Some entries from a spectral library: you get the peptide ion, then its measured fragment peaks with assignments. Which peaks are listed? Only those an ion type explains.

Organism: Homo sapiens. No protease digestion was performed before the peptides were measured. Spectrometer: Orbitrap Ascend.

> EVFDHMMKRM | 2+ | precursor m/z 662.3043
```
    110.071 3 "Imm-H"
    120.081 5 "Imm-F"
    201.123 8 "a2"
    211.107 1 "b2-H2O"
    229.118 2 "b2"
    306.159 1 "y2"
    434.255 3 "y3"
    474.713 3 "y7++"
    539.243 2 "y8-H2O++"
    565.294 4 "y4"
    578.774 3 "b9-H2O++"
    587.779 4 "b9++"
    610.260 1 "b5-H2O"
    696.336 9 "y5"
    833.396 26 "y6"
    948.422 5 "y7"
    1095.491 28 "y8"
    1323.600 100 "precursor"
```
Posterior probability: 0.99

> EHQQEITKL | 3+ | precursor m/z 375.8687
```
    110.071 56 "Imm-H"
    132.102 8 "y1"
    239.114 14 "a2"
    243.171 11 "y2-NH3"
    249.099 89 "b2-H2O"
    260.197 50 "y2"
    267.109 51 "b2"
    343.233 12 "y3-H2O"
    357.215 12 "y6-H2O++"
    361.245 100 "y3"
    394.183 25 "int. HQQ"
    395.167 27 "b3"
    474.329 18 "y4"
    505.216 26 "b4-H2O"
    523.225 12 "b4"
    585.362 16 "y5-H2O"
    634.260 12 "b5-H2O"
    635.248 13 "b5-NH3"
    652.269 15 "b5"
```
Posterior probability: 0.99